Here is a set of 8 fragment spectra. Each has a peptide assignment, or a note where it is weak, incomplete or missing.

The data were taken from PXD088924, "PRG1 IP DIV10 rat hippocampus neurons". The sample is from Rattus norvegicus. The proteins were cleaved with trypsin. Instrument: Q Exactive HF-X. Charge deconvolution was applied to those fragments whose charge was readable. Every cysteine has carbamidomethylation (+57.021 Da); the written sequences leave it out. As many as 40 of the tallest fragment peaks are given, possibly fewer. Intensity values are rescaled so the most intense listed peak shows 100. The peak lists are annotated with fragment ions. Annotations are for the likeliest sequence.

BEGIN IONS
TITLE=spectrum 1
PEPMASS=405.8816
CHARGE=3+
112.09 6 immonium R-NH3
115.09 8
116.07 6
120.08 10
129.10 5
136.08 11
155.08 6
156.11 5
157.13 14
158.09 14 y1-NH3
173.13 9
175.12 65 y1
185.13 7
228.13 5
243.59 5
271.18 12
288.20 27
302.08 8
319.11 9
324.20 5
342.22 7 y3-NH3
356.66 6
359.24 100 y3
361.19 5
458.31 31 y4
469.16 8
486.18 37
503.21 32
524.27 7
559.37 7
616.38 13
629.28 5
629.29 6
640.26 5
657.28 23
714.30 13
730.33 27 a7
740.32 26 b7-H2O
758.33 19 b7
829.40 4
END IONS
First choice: ENALQDSVLAR
How sure: moderate
Close rivals: ENALQDSVALR, very weak
The peaks leave doubt about the order of one residue pair.

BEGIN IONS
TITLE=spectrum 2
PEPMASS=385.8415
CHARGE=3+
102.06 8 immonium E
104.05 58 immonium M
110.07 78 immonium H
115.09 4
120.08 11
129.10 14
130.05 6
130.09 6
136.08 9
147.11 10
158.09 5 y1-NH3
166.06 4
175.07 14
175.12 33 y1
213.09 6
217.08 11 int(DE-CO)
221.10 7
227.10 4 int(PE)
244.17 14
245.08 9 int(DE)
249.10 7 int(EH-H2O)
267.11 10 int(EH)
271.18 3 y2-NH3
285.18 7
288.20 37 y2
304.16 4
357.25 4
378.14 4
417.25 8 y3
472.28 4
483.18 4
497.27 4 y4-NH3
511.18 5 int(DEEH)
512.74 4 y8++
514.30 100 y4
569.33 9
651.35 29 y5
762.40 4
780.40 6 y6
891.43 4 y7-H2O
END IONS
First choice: MDEEHPELR
How sure: very strong
Close rivals: none
Molecular formula: C47H74N14O18S
Taxon: Rattus norvegicus

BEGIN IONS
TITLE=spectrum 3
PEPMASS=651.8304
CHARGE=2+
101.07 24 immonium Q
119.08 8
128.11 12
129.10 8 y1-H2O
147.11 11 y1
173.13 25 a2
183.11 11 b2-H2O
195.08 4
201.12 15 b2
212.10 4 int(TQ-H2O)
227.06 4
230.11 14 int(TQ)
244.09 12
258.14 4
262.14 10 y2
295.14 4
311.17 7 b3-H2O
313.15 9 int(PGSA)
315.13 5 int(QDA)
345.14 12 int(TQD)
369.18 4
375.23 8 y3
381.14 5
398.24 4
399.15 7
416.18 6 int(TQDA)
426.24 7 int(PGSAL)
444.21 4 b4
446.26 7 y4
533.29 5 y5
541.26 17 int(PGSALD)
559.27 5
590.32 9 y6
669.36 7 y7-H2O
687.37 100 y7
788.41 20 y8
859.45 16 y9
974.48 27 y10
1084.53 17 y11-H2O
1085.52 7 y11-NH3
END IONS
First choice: VTQDATPGSALDK
How sure: very strong
Close rivals: none
Molecular formula: C54H91N15O22
Taxon: Rattus norvegicus

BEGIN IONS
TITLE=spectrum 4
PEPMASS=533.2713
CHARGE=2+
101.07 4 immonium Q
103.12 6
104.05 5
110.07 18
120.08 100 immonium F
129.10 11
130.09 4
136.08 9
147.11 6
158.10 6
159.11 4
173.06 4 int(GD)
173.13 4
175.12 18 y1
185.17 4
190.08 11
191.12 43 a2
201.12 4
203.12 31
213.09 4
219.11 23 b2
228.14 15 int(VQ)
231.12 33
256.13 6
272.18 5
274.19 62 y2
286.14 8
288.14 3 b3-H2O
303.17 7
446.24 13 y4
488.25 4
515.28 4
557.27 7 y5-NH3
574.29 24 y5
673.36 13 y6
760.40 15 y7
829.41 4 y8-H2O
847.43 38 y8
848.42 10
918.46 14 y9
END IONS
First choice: FASSVQGDVR
How sure: very strong
Close rivals: none
Molecular formula: C45H72N14O16
Taxon: Rattus norvegicus

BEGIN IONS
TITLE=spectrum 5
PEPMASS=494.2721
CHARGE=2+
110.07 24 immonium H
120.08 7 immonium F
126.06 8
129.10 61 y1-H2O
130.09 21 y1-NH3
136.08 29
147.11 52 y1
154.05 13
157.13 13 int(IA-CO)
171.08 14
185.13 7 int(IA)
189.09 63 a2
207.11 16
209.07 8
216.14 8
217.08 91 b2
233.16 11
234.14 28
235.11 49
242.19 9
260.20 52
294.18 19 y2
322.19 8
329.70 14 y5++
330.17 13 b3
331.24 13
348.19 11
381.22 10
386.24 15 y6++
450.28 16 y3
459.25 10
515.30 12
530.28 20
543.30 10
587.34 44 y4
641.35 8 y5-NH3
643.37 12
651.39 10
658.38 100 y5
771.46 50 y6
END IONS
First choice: SEIAHRFK
How sure: very strong
Close rivals: none
Molecular formula: C44H70N14O12

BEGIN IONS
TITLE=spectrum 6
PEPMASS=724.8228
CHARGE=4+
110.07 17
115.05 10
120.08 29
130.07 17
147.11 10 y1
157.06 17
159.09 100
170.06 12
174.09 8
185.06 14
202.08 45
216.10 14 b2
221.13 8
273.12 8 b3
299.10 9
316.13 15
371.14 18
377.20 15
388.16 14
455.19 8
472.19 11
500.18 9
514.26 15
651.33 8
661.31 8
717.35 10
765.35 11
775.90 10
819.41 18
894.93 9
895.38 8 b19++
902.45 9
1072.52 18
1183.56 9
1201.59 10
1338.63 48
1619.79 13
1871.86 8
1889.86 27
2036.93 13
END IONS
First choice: NTGGTGGDYAPAPGRDSSQSSDVSLPDCK
How sure: weak
Close rivals: none

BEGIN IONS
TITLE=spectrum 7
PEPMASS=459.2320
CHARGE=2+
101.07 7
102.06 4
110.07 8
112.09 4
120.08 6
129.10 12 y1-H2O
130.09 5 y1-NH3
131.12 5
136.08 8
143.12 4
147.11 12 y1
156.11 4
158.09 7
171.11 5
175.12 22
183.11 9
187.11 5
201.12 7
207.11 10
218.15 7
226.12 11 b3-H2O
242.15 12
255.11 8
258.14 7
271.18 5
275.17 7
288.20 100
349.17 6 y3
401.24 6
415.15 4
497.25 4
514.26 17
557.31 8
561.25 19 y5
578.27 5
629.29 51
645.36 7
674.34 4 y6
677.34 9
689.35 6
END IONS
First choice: GSVLPDSDK
How sure: strong
Close rivals: none
Molecular formula: C38H64N10O16

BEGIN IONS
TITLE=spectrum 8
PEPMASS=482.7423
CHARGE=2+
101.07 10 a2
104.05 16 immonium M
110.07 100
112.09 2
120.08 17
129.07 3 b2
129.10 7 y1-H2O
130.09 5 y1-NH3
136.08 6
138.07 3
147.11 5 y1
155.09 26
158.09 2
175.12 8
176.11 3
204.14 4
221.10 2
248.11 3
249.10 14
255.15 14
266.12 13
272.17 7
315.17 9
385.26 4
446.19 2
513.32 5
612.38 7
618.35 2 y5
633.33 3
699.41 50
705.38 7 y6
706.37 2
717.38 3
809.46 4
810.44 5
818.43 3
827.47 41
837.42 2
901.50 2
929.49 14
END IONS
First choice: GAMSTEQIK
How sure: strong
Close rivals: none
Molecular formula: C39H69N11O15S
Taxon: Rattus norvegicus